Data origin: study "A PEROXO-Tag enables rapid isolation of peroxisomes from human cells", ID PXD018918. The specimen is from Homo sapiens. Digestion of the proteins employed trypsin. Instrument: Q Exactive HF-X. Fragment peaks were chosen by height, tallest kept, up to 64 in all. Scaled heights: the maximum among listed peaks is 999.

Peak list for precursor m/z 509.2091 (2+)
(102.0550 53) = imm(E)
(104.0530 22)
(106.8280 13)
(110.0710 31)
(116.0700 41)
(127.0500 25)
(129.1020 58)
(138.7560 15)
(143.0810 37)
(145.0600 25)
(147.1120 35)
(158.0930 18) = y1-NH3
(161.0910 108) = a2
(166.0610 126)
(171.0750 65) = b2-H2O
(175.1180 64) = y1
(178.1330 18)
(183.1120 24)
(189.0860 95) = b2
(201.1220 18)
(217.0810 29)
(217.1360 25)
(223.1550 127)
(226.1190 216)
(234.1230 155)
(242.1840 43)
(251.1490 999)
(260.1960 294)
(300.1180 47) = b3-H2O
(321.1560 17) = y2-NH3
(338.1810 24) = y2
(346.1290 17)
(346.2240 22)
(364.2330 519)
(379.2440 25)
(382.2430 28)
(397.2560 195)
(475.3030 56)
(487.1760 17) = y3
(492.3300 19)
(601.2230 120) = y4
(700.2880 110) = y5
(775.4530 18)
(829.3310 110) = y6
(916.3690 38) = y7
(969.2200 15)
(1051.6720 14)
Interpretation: TSEVNC(+45.99)YR, confident, 99%
Modified residues: methylthio (MMTS) blocking on C6
Formula: C40H64N12O15S2
Calculated mass: 1016.4056 Da
Share of listed intensity explained: 21%
Bond coverage: 7 of 7
From protein: CCHC-type zinc finger nucleic acid binding protein (CNBP, P62633)
Residues whose order the peaks leave open: none